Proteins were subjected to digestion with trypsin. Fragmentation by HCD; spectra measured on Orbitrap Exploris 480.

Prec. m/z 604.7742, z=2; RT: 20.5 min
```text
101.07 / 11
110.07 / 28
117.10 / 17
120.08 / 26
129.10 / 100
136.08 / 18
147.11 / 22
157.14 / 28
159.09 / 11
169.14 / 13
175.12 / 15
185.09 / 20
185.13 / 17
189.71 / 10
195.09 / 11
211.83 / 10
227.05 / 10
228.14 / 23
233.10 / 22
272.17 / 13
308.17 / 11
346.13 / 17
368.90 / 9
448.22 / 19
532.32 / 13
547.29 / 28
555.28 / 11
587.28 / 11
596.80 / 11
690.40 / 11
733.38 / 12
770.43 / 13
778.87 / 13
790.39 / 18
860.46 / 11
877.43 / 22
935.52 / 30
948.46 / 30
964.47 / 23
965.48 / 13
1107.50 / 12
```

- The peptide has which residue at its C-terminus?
  That is arginine (R).

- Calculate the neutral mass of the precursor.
  In daltons, 1207.534, from (m/z − 1.00728) × 2.

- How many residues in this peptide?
  Its length is 11 residues.

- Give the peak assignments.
  948.46 is y9 | 547.29 is y5 | 877.43 is y8 | 233.10 is a2 | 448.22 is y4 | 790.39 is y7 | 175.12 is y1 | 733.38 is y6 | 159.09 is immonium W

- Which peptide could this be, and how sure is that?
  EMASGWVSEGR
Estimated probability: 99%

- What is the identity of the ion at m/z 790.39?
  The ion y7 gives the peak at m/z 790.39; it corresponds to the last 7 residues (GWVSEGR), charge 1+.

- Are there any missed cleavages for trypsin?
  No.

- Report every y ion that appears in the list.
  y1, y4, y5, y6, y7, y8 and y9.